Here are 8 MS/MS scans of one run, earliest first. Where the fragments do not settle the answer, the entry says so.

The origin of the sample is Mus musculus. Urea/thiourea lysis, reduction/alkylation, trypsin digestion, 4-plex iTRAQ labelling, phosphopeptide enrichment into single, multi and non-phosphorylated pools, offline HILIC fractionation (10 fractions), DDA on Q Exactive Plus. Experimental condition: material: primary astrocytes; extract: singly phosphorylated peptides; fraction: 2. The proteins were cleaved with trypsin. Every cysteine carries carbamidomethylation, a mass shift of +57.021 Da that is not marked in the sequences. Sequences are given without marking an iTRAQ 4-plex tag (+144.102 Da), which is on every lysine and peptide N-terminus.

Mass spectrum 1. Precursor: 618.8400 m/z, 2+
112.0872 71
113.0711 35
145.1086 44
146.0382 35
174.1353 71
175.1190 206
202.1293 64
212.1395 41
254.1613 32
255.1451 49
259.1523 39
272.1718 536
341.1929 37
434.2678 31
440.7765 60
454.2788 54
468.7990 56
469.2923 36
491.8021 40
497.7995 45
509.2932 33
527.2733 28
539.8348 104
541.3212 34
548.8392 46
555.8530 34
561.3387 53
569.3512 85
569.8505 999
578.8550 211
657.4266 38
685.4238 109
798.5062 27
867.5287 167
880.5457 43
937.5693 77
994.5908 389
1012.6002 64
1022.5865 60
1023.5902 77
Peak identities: 175.1190 (y1) | 272.1718 (y2) | 202.1293 (b1) | 259.1523 (b2) | 685.4238 (b5) | 798.5062 (b6) | 254.1613 (y2-H2O) | 255.1451 (y2-NH3) | 341.1929 (y3-H3PO4) | 454.2788 (y4-H3PO4) | 880.5457 (y7-H3PO4) | 440.7765 (y7-H3PO4++) | 937.5693 (y8-H3PO4) | 469.2923 (y8-H3PO4++) | 867.5287 (b7-H3PO4) | 434.2678 (b7-H3PO4++) | 174.1353 (a1) | 657.4266 (a5) | 569.8505 (prec-H3PO4++) | 112.0872 (imm(R-NH3)) | 145.1086 (intact tag)
Hits:
- GGPGKLS(ph)PR, 99%
Monoisotopic mass: 1235.6631 Da

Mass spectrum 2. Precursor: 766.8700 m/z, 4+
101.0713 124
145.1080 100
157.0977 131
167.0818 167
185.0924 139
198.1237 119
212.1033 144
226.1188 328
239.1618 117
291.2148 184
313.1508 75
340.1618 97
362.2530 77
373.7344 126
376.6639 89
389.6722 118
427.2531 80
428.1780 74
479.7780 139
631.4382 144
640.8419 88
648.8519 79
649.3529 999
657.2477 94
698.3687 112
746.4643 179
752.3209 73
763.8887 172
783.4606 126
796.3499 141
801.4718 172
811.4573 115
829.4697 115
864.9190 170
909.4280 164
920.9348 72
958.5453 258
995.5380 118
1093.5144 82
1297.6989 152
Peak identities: 291.2148 (y1) | 362.2530 (y2) | 631.4382 (y4) | 746.4643 (y5) | 373.7344 (y5++) | 958.5453 (y7) | 479.7780 (y7++) | 1297.6989 (y10) | 649.3529 (y10++) | 763.8887 (y13++) | 864.9190 (y15++) | 640.8419 (y10-NH3++) | 427.2531 (b3-H3PO4) | 796.3499 (b6-H2O) | 829.4697 (b7-H3PO4) | 909.4280 (b7-H2O) | 1093.5144 (b9-H2O) | 157.0977 (PS-CO internal) | 167.0818 (PS-H2O internal) | 185.0924 (PS internal) | 198.1237 (PQ-CO internal) | 212.1033 (PN internal) | 226.1188 (PQ internal) | 313.1508 (SPQ internal) | 340.1618 (PNQ internal) | 428.1780 (PQSD internal) | 101.0713 (imm(Q)) | 145.1080 (intact tag)
Hits:
- RGS(ph)TTSIPSPQSDGGDPNQPDDRLAK, 60%
- RGST(ph)TSIPSPQSDGGDPNQPDDRLAK, 15%
- RGSTT(ph)SIPSPQSDGGDPNQPDDRLAK, 10%
- anything else, 15%
The fragments leave the site open.
Protein: Nucleotidyltransferase MB21D2 (Mb21d2, Q8C525)

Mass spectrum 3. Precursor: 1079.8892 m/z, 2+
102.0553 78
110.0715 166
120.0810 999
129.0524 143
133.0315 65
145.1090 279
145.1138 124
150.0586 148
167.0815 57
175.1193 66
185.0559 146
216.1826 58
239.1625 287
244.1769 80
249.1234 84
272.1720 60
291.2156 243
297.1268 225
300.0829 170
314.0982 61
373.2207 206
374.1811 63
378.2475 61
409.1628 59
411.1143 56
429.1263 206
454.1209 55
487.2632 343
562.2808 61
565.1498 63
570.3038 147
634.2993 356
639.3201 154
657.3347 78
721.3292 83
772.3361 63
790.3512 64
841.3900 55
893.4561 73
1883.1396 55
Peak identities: 150.0586 (y1) | 297.1268 (y2) | 244.1769 (b1) | 373.2207 (b2) | 487.2632 (b3) | 634.2993 (b4) | 721.3292 (b5) | 570.3038 (b4-CH4SO) | 657.3347 (b5-CH4SO) | 790.3512 (b6-H2O) | 216.1826 (a1) | 102.0553 (imm(E)) | 120.0810 (imm(F)) | 145.1090 (intact tag)
Hits:
- VENM(ox)SSNQDGNDS(ph)DEFM, 45%
- VENM(ox)SS(ph)NQDGNDSDEFM, 40%
The fragments leave the site open.
Protein: Coiled-coil domain-containing protein 25 (Ccdc25, Q78PG9)

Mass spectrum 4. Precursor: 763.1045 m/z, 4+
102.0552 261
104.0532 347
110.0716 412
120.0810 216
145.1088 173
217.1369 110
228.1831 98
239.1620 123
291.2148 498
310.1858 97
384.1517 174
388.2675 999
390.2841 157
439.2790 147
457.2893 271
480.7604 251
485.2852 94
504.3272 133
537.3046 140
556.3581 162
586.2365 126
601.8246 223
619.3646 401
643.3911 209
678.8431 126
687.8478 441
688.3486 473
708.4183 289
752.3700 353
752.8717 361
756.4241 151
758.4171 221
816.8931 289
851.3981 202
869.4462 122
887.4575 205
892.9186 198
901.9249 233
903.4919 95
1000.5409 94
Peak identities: 291.2148 (y1) | 388.2675 (y2) | 619.3646 (b3) | 310.1858 (b3++) | 756.4241 (b4) | 903.4919 (b5) | 480.7604 (b6++) | 537.3046 (b7++) | 601.8246 (b8++) | 687.8478 (b10++) | 752.3700 (b11++) | 816.8931 (b12++) | 457.2893 (y3-H3PO4) | 556.3581 (y4-H3PO4) | 643.3911 (y5-H3PO4) | 758.4171 (y6-H3PO4) | 887.4575 (y7-H3PO4) | 1000.5409 (y8-H3PO4) | 678.8431 (b10-H2O++) | 851.3981 (b13-H2O++) | 901.9249 (b14-H2O++) | 102.0552 (imm(E)) | 104.0532 (imm(M)) | 110.0716 (imm(H)) | 120.0810 (imm(F)) | 145.1088 (intact tag) | 688.3486 (b10++ isotope) | 752.8717 (b11++ isotope)
Hits:
- SKDHFGLEGDEESTMLEDSVS(ph)PK, 99%
Monoisotopic mass: 3048.4000 Da
Protein: Talin-1 (Tln1, P26039)

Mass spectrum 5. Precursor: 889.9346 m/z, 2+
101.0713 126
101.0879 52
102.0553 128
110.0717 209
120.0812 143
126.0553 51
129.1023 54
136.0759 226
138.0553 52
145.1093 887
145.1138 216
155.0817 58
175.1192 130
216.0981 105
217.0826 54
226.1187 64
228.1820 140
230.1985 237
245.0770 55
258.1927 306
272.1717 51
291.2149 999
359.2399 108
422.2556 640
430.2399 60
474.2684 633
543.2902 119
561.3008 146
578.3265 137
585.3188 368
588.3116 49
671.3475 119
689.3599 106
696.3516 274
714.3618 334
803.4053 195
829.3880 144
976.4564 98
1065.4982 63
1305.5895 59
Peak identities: 291.2149 (y1) | 422.2556 (y2) | 585.3188 (y3) | 714.3618 (y4) | 829.3880 (y5) | 976.4564 (y6) | 1305.5895 (y9) | 258.1927 (b1) | 359.2399 (b2) | 474.2684 (b3) | 561.3008 (b4) | 689.3599 (b5) | 803.4053 (b6) | 1065.4982 (b8) | 696.3516 (y4-H2O) | 543.2902 (b4-H2O) | 671.3475 (b5-H2O) | 230.1985 (a1) | 216.0981 (SQ internal) | 217.0826 (TD internal) | 245.0770 (DE internal) | 101.0713 (imm(Q)) | 102.0553 (imm(E)) | 120.0812 (imm(F)) | 136.0759 (imm(Y)) | 145.1093 (intact tag)
Hits:
- LTDSQNFDEYMK, 99%
Monoisotopic mass: 1777.8436 Da
Protein: Fatty acid-binding protein, brain (Fabp7, P51880)

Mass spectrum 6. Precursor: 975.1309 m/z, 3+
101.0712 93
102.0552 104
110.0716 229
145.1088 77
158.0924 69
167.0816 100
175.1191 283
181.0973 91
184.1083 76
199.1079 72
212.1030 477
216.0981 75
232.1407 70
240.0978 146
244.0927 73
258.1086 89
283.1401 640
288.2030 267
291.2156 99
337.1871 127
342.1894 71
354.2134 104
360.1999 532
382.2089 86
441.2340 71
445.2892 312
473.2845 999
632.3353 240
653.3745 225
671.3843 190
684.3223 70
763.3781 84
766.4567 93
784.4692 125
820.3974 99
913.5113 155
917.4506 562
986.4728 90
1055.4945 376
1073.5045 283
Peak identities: 175.1191 (y1) | 288.2030 (y2) | 632.3353 (y5) | 763.3781 (y6) | 820.3974 (y7) | 917.4506 (y8) | 232.1407 (b1) | 360.1999 (b2) | 473.2845 (b3) | 671.3843 (b5) | 784.4692 (b6) | 913.5113 (b7) | 158.0924 (y1-NH3) | 986.4728 (y9-H3PO4) | 1073.5045 (y10-H3PO4) | 342.1894 (b2-H2O) | 653.3745 (b5-H2O) | 766.4567 (b6-H2O) | 445.2892 (a3) | 181.0973 (PT-H2O internal) | 184.1083 (PN-CO internal) | 199.1079 (PT internal) | 212.1030 (PN internal) | 216.0981 (SQ internal) | 240.0978 (EQ-H2O internal) | 244.0927 (QD internal) | 258.1086 (EQ internal) | 283.1401 (PNA internal) | 382.2089 (PNAV internal) | 441.2340 (PTLE internal) | 684.3223 (PTLEQD internal) | 101.0712 (imm(Q)) | 102.0552 (imm(E)) | 145.1088 (intact tag)
Hits:
- SQLPTLEQDGGTPNAVSS(ph)PGMSQELR, 95%
Monoisotopic mass: 2922.3552 Da
Protein: Transcriptional coactivator YAP1 (Yap1, P46938)

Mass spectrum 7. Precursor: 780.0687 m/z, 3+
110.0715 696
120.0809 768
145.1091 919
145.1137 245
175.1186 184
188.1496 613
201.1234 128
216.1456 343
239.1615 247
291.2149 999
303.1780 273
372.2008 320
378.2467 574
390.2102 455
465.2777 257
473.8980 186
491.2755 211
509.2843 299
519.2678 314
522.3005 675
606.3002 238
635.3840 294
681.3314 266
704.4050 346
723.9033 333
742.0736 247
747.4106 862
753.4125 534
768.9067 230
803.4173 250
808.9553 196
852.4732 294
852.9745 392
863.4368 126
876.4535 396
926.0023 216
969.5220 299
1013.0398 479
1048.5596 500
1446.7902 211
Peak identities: 291.2149 (y1) | 378.2467 (y2) | 465.2777 (y3) | 522.3005 (y4) | 635.3840 (y5) | 216.1456 (b1) | 303.1780 (b2) | 390.2102 (b3) | 681.3314 (b6) | 768.9067 (b14++) | 704.4050 (y6-H3PO4) | 876.4535 (y8-H3PO4) | 1446.7902 (y13-H3PO4) | 723.9033 (y13-H3PO4++) | 808.9553 (y15-H3PO4++) | 852.4732 (y16-H3PO4++) | 926.0023 (y17-H3PO4++) | 969.5220 (y18-H3PO4++) | 1013.0398 (y19-H3PO4++) | 372.2008 (b3-H2O) | 519.2678 (b4-H2O) | 606.3002 (b5-H2O) | 863.4368 (b8-H2O) | 803.4173 (b15-H3PO4++) | 188.1496 (a1) | 747.4106 (prec-H3PO4+++) | 201.1234 (IS internal) | 120.0809 (imm(F)) | 145.1091 (intact tag) | 852.9745 (y16-H3PO4++ isotope)
Hits:
- ASSFSGISILTRGDS(ph)IGSSK, 99%
Monoisotopic mass: 2337.1821 Da
Protein: R3H domain-containing protein 2 (R3hdm2, Q80TM6)

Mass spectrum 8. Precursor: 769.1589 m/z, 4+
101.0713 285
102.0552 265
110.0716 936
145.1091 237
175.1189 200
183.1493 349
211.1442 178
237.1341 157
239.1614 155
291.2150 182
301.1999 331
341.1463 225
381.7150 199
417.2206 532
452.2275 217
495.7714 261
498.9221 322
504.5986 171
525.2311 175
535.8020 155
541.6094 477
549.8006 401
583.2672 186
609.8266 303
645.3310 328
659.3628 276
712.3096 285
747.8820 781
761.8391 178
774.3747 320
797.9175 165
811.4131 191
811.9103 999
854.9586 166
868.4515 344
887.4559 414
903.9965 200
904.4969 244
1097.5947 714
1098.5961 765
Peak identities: 175.1189 (y1) | 417.2206 (y3) | 645.3310 (y5) | 774.3747 (y6) | 887.4559 (y7) | 1097.5947 (y9) | 1098.5961 (b7) | 549.8006 (b7++) | 747.8820 (b11++) | 498.9221 (b11+++) | 811.9103 (b12++) | 541.6094 (b12+++) | 868.4515 (b13++) | 183.1493 (PL-CO internal) | 211.1442 (PL internal) | 341.1463 (PDQ internal) | 525.2311 (PSPDQ internal) | 101.0713 (imm(Q)) | 102.0552 (imm(E)) | 110.0716 (imm(H)) | 145.1091 (intact tag)
Hits:
- SNQTNHKPSPDQIIQPLLELDQNR, 90%
Monoisotopic mass: 3072.6196 Da
Protein: ELKS/Rab6-interacting/CAST family member 1 (Erc1, Q99MI1)